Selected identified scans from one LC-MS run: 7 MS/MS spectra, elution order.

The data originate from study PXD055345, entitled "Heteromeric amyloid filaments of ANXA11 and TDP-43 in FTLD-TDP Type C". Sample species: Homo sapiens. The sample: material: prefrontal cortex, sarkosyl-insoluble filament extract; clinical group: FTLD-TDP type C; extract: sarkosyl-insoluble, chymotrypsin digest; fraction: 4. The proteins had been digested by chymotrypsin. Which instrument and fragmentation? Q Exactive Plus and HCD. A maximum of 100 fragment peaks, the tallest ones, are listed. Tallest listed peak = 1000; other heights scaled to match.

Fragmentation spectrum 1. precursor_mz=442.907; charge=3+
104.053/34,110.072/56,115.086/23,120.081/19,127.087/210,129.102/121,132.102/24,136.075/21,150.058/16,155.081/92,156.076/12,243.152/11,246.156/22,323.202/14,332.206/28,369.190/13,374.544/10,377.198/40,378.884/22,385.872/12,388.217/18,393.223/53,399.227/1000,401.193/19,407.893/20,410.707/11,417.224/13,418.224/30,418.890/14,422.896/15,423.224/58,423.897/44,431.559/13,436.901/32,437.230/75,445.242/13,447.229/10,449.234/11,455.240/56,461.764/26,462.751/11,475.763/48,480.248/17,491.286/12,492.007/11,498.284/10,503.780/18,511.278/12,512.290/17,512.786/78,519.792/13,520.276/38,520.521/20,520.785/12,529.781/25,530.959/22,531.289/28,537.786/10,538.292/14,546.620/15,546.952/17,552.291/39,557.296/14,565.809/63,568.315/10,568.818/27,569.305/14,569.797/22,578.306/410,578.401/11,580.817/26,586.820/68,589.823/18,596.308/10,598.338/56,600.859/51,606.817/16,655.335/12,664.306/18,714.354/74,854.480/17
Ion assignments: y1 = 150.058; y3 = 377.198; y6 = 664.306; y7 2+ = 410.707; y9 2+ = 538.292; y10 2+ = 586.820; y11 3+ = 423.897; b2 = 155.081; b6 2+ = 332.206; b9 2+ = 475.763; b10 2+ = 511.278; y8-NH3 2+ = 480.248; y9-NH3 2+ = 529.781; y10-NH3 2+ = 578.306; b6-H2O 2+ = 323.202; b11-NH3 2+ = 580.817; a2 = 127.087; parent-H2O 3+ = 436.901; parent-NH3 3+ = 437.230; imm. M = 104.053
Top hit: GPPVRRASEARM, 99%
Taxon: Homo sapiens

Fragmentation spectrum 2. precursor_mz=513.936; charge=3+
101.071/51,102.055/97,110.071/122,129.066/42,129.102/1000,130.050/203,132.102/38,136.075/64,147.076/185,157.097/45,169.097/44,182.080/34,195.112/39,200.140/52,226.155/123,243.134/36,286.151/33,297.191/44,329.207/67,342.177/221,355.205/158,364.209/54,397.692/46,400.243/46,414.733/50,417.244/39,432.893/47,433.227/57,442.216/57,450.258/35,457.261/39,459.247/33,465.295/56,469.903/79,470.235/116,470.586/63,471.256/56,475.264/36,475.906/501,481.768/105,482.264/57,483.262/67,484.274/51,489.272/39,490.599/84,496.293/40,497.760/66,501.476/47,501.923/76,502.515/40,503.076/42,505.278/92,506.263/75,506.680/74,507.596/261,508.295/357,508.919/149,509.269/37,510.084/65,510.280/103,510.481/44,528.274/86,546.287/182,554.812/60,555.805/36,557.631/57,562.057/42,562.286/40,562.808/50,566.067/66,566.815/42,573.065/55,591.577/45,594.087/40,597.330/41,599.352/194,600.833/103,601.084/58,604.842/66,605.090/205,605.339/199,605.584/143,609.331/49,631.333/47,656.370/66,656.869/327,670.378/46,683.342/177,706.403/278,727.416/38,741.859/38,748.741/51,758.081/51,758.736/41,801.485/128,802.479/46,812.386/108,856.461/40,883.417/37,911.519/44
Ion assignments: y1 = 132.102; y3 = 417.244; y4 = 546.287; y5 = 683.342; y5 2+ = 342.177; y6 = 812.386; y7 = 883.417; y7 2+ = 442.216; y8 2+ = 506.263; y11 3+ = 470.586; b2 = 286.151; b4 = 528.274; b5 = 656.370; b6 = 727.416; b6 2+ = 364.209; b7 = 856.461; y2-H2O = 243.134; y6-H2O 2+ = 397.692; b6-H2O 2+ = 355.205; a1 = 102.055; parent-H2O 3+ = 507.596; imm. H = 110.071
Top hit: ERLEKAEHEREL via the M+1 peak, 99%

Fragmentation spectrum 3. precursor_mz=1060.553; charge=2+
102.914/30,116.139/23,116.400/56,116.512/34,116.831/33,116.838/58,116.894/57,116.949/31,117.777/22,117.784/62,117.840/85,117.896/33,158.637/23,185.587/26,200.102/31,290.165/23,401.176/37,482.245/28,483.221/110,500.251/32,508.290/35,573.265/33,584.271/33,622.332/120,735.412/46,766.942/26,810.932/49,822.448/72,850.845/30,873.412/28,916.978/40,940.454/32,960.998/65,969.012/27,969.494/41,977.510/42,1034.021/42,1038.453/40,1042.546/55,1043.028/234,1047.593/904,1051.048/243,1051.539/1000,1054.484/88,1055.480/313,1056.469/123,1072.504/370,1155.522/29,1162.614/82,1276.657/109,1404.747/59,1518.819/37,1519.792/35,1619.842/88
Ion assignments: y4 = 508.290; y5 = 622.332; y6 = 735.412; y7 = 822.448; y9 = 1047.593; y10 = 1162.614; y11 = 1276.657; y12 = 1404.747; y13 = 1518.819; y14 = 1619.842; y16 2+ = 916.978; b2 = 200.102; b4 = 401.176; b5 = 500.251; b10 = 1072.504; b18 2+ = 977.510; b5-NH3 = 483.221; b6-NH3 = 584.271; b9-NH3 = 940.454; b10-H2O = 1054.484; b10-NH3 = 1055.480; b18-NH3 2+ = 969.012; parent-H2O 2+ = 1051.048; parent-NH3 2+ = 1051.539
Top hit: QASNVTNKNDPKSINSRVF via the M+1 peak, 99%
Taxon: Homo sapiens

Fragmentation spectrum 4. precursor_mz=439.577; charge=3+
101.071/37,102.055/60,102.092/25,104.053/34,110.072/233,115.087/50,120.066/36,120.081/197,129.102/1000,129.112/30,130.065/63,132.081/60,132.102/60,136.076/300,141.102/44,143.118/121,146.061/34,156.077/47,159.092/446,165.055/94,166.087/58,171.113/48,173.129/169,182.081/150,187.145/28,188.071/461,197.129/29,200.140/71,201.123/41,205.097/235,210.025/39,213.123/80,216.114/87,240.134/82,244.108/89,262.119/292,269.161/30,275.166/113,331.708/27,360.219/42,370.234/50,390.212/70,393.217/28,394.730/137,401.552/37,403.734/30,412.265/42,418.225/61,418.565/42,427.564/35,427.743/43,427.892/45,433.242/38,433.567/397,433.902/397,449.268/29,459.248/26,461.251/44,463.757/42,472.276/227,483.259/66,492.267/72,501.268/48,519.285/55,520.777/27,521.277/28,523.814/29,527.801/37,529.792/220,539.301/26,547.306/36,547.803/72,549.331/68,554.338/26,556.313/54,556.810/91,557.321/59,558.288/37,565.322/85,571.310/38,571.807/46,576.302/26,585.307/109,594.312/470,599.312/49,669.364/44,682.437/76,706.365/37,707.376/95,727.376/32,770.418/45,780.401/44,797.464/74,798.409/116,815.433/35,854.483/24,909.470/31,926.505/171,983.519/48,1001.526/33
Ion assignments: y1 = 205.097; y2 = 262.119; y3 = 390.212; y4 = 461.251; y9 2+ = 472.276; y10 2+ = 529.792; y11 2+ = 594.312; b9 = 926.505; b9 2+ = 463.757; b10 2+ = 527.801; b11 2+ = 556.313; y2-H2O = 244.108; y10-NH3 2+ = 521.277; y11-H2O 2+ = 585.307; b2-H2O = 240.134; b9-NH3 = 909.470; b10-NH3 2+ = 519.285; b11-H2O 2+ = 547.306; b11-NH3 2+ = 547.803; parent-H2O 3+ = 433.242; parent-NH3 3+ = 433.567; imm. E = 102.055; imm. R = 129.112; imm. W = 159.092; parent-NH3 3+ M+1 = 433.902; b11 2+ M+1 = 556.810
Top hit: KEDGVRGLAKGW via the M+1 peak, 99%
Taxon: Homo sapiens

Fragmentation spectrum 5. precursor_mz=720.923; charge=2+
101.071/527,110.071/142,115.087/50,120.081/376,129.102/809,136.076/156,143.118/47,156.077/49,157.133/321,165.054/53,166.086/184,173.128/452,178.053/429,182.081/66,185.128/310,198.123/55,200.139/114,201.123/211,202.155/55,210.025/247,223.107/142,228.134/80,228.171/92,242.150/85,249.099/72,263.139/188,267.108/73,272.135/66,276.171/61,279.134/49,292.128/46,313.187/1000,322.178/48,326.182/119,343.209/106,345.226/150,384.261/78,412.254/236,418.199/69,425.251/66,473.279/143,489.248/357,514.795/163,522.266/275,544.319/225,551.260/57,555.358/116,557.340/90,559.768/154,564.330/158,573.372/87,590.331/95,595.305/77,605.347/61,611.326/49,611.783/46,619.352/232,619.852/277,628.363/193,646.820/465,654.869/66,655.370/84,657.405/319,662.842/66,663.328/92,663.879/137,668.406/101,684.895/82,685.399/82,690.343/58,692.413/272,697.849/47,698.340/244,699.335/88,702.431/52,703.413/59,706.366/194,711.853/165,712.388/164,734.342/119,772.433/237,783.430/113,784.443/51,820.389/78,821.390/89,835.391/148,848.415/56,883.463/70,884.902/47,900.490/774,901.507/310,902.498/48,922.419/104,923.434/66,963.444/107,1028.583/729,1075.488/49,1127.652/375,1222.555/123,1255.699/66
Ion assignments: y3 = 345.226; y4 = 473.279; y5 = 544.319; y6 = 657.405; y7 = 772.433; y8 = 900.490; y9 = 1028.583; y9 2+ = 514.795; y10 = 1127.652; y10 2+ = 564.330; y11 = 1255.699; y11 2+ = 628.363; y12 2+ = 684.895; b2 = 185.128; b3 = 313.187; b4 = 412.254; b6 = 668.406; b7 = 783.430; b12 2+ = 654.869; y8-NH3 = 883.463; y11-H2O 2+ = 619.352; y11-NH3 2+ = 619.852; a2 = 157.133; a4 = 384.261; imm. Q = 101.071; b12 2+ M+1 = 655.370; y12 2+ M+1 = 685.399
Top hit: ALQVKQDLAQGRL via the M+1 peak, 99%
Taxon: Homo sapiens

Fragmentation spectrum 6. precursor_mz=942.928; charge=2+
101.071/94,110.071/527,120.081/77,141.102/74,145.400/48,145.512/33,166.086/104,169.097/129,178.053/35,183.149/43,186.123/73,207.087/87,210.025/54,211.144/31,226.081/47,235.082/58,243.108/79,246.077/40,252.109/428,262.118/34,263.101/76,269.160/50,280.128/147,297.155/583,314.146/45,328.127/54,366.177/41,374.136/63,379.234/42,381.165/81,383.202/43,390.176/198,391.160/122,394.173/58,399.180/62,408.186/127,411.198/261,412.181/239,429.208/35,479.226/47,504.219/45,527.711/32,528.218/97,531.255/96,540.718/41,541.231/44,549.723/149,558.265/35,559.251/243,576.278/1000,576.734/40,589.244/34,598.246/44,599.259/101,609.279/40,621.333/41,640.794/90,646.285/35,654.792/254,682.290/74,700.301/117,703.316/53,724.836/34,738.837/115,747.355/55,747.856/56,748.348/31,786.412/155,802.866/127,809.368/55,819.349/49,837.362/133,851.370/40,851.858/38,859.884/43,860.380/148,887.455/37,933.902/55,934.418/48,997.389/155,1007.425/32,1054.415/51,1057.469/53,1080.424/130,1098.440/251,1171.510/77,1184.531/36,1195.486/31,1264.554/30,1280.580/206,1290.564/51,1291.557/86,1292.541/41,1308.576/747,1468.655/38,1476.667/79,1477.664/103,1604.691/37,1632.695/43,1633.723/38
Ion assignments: y1 = 166.086; y2 = 280.128; y3 = 408.186; y4 = 479.226; y5 = 576.278; y7 = 786.412; y8 = 887.455; b2 = 252.109; b3 = 399.180; b4 = 528.218; b5 = 599.259; b6 = 700.301; b7 = 837.362; b8 = 997.389; b9 = 1098.440; b9 2+ = 549.723; b10 = 1195.486; b10 2+ = 598.246; b11 = 1308.576; b11 2+ = 654.792; b12 2+ = 703.316; b13 = 1476.667; b13 2+ = 738.837; b14 2+ = 802.866; b15 2+ = 859.884; y2-H2O = 262.118; y2-NH3 = 263.101; y3-H2O = 390.176; y3-NH3 = 391.160; y5-NH3 = 559.251; y13-NH3 = 1468.655; b2-NH3 = 235.082; b3-H2O = 381.165; b6-H2O = 682.290; b7-H2O = 819.349; b9-H2O = 1080.424; b9-H2O 2+ = 540.718; b10-H2O 2+ = 589.244; b11-H2O = 1290.564; b11-NH3 = 1291.557; b11-NH3 2+ = 646.285; b15-NH3 2+ = 851.370; a7 = 809.368; a11 = 1280.580; parent-NH3 2+ = 933.902; int. PA-CO = 141.102; int. PA = 169.097; int. PL-CO = 183.149; int. PL = 211.144; int. QN = 243.108; int. PAQ = 297.155; int. AQN = 314.146; int. PLPA = 379.234; int. PAQN = 411.198; int. PLPAQN = 621.333; imm. Q = 101.071; imm. H = 110.071; imm. F = 120.081; b15 2+ M+1 = 860.380; b13 M+1 = 1477.664
Top hit: HNFEATHC[+57.0215]TPLPAQNF via the M+1 peak, 99%
Taxon: Homo sapiens

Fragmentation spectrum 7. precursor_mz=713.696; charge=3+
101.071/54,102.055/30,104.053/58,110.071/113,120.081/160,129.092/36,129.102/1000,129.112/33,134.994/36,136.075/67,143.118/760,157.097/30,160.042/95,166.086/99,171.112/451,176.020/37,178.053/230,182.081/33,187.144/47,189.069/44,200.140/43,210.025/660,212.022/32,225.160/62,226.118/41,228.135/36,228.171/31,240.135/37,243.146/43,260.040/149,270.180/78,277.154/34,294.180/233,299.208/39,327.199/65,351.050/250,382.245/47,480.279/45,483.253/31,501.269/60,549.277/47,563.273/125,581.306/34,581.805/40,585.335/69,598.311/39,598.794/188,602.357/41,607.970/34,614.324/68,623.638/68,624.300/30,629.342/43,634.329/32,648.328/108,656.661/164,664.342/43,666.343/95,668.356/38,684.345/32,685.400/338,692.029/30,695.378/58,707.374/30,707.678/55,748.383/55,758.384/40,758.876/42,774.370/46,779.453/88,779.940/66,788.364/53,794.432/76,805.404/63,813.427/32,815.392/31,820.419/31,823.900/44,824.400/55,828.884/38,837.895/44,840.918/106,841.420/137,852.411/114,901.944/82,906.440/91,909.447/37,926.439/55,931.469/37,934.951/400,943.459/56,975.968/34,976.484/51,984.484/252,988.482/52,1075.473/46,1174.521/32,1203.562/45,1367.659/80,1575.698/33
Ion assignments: y1 = 166.086; y2 = 294.180; y4 = 480.279; y6 = 666.343; y7 = 794.432; y10 2+ = 598.311; y12 = 1367.659; y13 2+ = 748.383; y14 2+ = 805.404; y15 2+ = 840.918; y16 2+ = 906.440; y17 2+ = 934.951; y17 3+ = 623.638; y18 2+ = 984.484; y18 3+ = 656.661; b2 = 171.112; b3 = 270.180; b4 = 327.199; b10 = 943.459; y2-NH3 = 277.154; y6-H2O = 648.328; y18-NH3 2+ = 975.968; b10-NH3 = 926.439; a2 = 143.118; a4 = 299.208; parent-NH3 3+ = 707.678; imm. Q = 101.071; imm. E = 102.055; imm. M = 104.053; imm. F = 120.081; y15 2+ M+1 = 841.420
Top hit: GIVGMANKGDC[+57.0215]LQKGESVKF via the M+1 peak, 99%
Taxon: Homo sapiens